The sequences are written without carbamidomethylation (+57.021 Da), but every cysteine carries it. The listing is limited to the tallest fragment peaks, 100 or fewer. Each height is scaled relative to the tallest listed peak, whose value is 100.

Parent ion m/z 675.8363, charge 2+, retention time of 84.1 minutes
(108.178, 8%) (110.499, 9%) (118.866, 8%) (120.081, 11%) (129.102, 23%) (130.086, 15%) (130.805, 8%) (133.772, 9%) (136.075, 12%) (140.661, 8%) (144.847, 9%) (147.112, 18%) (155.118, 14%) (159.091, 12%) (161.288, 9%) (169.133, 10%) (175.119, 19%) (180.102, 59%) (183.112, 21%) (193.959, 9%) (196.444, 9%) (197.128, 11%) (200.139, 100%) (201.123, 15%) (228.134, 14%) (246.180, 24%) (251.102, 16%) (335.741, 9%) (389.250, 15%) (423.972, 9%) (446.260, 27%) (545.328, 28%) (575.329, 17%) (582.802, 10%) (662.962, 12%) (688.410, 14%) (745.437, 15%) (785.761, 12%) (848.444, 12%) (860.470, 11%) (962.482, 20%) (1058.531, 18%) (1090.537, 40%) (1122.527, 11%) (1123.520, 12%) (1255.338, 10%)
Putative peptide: LM(ox)QNCLWTLR
Confidence: 99%
Molecular formula: C58H95N17O16S2
Mass error: -0.3 ppm
Cleavages seen: 7 of 9
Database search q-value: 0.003
From protein: Junction plakoglobin a (JUP, A0A671TTF4)
Location: 355-364
Neutral mass: 1349.658 Da
Fragment annotation:
| m/z | ion |
|---|---|
| 175.119 | y1 |
| 389.250 | y3 |
| 575.329 | y4 |
| 688.410 | y5 |
| 848.444 | y6 |
| 962.482 | y7 |
| 1090.537 | y8 |
| 197.128 | b2-CH4SO |
| 159.091 | W immonium |
Probably mixed in: NLDM(ox)DSIVAEVK/2 at m/z 675.33, with y1 147.112, b2 228.134, y2 246.180, y4 446.260, y5 545.328, y8 860.470, y10 1122.527

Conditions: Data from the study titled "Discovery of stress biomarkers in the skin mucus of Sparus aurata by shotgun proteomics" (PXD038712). Organism(s): Sparus aurata. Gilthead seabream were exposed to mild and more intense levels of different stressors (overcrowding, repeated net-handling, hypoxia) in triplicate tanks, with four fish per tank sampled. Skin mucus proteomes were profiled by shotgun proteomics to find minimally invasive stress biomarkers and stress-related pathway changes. Peptides were generated by digestion with trypsin. For these measurements the instrument was Q Exactive.